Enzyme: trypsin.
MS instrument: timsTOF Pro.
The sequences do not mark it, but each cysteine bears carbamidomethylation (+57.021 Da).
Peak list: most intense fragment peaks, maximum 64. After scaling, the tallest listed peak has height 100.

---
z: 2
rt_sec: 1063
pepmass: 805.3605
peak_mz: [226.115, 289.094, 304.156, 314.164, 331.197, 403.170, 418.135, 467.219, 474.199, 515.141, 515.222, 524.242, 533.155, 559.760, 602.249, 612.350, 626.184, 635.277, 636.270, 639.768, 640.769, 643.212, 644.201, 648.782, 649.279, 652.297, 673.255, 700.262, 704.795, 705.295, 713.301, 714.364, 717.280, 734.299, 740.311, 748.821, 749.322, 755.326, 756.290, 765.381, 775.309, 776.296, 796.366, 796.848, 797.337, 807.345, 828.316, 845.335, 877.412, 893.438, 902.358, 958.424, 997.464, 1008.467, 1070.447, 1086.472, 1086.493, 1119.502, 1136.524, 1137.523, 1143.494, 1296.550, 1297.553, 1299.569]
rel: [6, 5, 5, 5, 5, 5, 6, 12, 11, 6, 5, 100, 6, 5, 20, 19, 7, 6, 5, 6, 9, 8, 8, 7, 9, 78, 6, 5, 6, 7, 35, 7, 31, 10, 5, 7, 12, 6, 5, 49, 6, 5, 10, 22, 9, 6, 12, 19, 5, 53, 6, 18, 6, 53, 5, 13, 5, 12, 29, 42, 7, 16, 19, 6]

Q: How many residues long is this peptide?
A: It has 13 residues.

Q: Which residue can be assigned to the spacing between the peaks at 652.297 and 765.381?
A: The gap amounts to 113.084; the matching residue is leucine or isoleucine (L/I) at residue mass 113.084.

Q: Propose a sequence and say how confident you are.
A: {"LAECQDQLQGYER": "confident"}

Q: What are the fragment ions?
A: y(2) = 304.156 | y(3) = 467.219 | y(4) = 524.242 | y(5) = 652.297 | y(6) = 765.381 | y(7) = 893.438 | y(8) = 1008.467 | y(9) = 1136.524 | y(10) = 1296.550 | y(10)^2 = 648.782 | y(11)^2 = 713.301 | y(12)^2 = 748.821 | b(3) = 314.164 | b(4) = 474.199 | b(5) = 602.249 | b(6) = 717.280 | b(7) = 845.335 | b(8) = 958.424 | b(9) = 1086.493 | b(10) = 1143.494 | y(5)-NH3 = 635.277 | y(9)-NH3 = 1119.502 | y(9)-H2O^2 = 559.760 | y(10)-H2O^2 = 639.768 | y(11)-NH3^2 = 704.795 | y(12)-NH3^2 = 740.311 | b(6)-NH3 = 700.262 | b(7)-NH3 = 828.316 | p-H2O^2 = 796.366 | p-NH3^2 = 796.848 | int. CQ = 289.094 | int. ECQ = 418.135 | y(10)^2 13C = 649.279 | y(11)-NH3^2 13C = 705.295 | y(12)^2 13C = 749.322 | y(10) 13C = 1297.553

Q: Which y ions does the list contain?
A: y2, y3, y4, y5, y6, y7, y8, y9, y10, y11 and y12.

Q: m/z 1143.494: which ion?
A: m/z 1143.494 is due to b(10), that is, the first 10 residues (LAECQDQLQG), charge 1+.